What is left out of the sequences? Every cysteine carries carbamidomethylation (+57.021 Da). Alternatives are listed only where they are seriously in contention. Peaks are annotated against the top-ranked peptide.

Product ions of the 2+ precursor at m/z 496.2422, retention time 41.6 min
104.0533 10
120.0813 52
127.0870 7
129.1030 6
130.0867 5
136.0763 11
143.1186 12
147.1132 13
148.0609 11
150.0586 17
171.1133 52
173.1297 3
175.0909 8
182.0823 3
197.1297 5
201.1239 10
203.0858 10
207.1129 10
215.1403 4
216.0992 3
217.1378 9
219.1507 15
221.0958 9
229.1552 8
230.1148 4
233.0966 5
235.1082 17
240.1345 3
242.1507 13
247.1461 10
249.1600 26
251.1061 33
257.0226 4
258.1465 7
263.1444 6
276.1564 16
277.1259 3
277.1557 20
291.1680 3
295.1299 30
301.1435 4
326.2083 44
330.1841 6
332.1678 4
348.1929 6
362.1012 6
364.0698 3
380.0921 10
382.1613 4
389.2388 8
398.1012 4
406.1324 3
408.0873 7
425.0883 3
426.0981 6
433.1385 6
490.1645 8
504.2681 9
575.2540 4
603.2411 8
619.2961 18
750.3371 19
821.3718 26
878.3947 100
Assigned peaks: [(147.1132, "y1 +K"), (276.1564, "y2 +E"), (389.2388, "y3 +I"), (504.2681, "y4 +D"), (619.2961, "y5 +D"), (750.3371, "y6 +M"), (821.3718, "y7 +A"), (878.3947, "y8 +G"), (171.1133, "b2 +IG"), (242.1507, "b3 +A"), (603.2411, "b6 +MDD"), (129.1030, "y1-H2O"), (130.0867, "y1-NH3"), (258.1465, "y2-H2O"), (301.1435, "y5-H2O++"), (143.1186, "a2"), (575.2540, "a6"), (362.1012, "internal-MDD"), (433.1385, "internal-AMDD"), (104.0533, "imm. M")]
Rank 1: IGAMDDIEK
ID confidence: very high
PTMs: none
Elemental formula: C41H70N10O16S
Calculated mass: 990.4692 Da
Share of listed intensity explained: 42%
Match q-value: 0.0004
From protein: Large ribosomal subunit protein uL4 C-terminal domain-containing protein (AXG93_2779s1090, A0A176W4M1)
Location: 175-183
Residues whose order the peaks leave open: none

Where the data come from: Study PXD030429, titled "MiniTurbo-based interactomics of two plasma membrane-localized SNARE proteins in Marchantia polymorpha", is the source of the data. The biological material was derived from Marchantia polymorpha. Proteins were subjected to digestion with trypsin. Data were collected with HCD fragmentation on Q Exactive.